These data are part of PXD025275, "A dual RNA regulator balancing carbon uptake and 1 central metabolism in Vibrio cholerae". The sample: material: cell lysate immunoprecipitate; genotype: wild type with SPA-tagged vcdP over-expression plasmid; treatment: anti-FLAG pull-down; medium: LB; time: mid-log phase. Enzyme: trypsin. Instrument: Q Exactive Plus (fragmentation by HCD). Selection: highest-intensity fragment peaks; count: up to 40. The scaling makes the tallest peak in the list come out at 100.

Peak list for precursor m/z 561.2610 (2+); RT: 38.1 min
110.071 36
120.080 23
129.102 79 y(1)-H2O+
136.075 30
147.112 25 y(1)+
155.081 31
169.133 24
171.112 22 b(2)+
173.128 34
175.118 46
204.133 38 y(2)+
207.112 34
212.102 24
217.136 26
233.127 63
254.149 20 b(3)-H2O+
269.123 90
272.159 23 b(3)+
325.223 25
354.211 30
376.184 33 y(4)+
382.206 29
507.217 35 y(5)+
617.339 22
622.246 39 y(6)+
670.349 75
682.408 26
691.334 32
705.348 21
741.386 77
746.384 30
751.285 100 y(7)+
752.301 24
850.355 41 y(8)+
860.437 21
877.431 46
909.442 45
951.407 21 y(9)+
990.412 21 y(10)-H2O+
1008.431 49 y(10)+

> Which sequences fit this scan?
LGTVEDMGDGK
P(correct): 0.99
Other possibilities: none in contention